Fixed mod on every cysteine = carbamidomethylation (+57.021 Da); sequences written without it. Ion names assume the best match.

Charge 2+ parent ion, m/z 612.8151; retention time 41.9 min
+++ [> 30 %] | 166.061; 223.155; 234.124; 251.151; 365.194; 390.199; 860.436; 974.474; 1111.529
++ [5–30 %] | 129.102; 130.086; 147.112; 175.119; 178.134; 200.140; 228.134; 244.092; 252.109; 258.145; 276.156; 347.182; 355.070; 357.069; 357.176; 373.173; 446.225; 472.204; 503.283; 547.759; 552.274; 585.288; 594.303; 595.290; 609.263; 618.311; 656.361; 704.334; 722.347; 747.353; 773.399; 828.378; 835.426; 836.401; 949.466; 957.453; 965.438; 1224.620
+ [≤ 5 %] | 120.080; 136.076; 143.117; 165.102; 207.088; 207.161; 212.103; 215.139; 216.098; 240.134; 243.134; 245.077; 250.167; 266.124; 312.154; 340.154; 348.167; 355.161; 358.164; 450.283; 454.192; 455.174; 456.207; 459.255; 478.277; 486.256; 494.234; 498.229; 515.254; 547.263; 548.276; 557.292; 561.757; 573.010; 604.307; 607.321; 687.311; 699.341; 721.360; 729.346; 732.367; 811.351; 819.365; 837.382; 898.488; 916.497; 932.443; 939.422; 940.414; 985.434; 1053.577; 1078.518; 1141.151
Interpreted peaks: y1+ +K = 147.11, y2+ +E = 276.16, y3+ +N = 390.20, y4+ +I = 503.28, y5+ +D = 618.31, y6+ +E = 747.35, y7+ +I = 860.44, y8+ +N = 974.47, y9+ +H = 1111.53, b2+ +LH = 251.15, b3+ +N = 365.19, b4+ +I = 478.28, b5+ +E = 607.32, b6+ +D = 722.35, b7+ +I = 835.43, b8+ +N = 949.47, b9+ +E = 1078.52, y1-H2O+ = 129.10, y1-NH3+ = 130.09, y2-H2O+ = 258.15, y3-NH3+ = 373.17, y4-NH3+ = 486.26, y6-H2O+ = 729.35, y8-NH3+ = 957.45, y9-H2O++ = 547.26, y9-NH3++ = 547.76, b3-H2O+ = 347.18, b3-NH3+ = 348.17, b6-H2O+ = 704.33, b8-NH3+ = 932.44, a2+ = 223.16, a4+ = 450.28, prec-NH3++ = 604.31, prec+ = 1224.62, int NI-CO = 200.14, int IE-CO = 215.14, int NE-CO = 216.10, int NI = 228.13, int IE = 243.13, int NE = 244.09, int ED = 245.08, int HN = 252.11, int NIE = 357.18, int IED = 358.16, int NIED = 472.20, int HNIE = 494.23
Ranked matches:
#1 LHNIEDINEK	99%
PTMs: none | Error: +0.8 ppm | Matched intensity: 70% | Backbone bonds with an ion: 9 of 9 | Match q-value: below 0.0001 | Protein match: Uncharacterized protein (g.10496, A0A1B6FNT3) | Precursor neutral mass: 1223.616 Da | Order not shown by the fragments: none

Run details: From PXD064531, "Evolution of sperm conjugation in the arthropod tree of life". Experimental condition: organism: Cuerna striata; material: spermatostyles (pooled from several males); extract: SDS-PAGE gel slice, in-gel tryptic digest; fraction: gel slice 2. The protease used was trypsin. The instrument used was Orbitrap Fusion Lumos.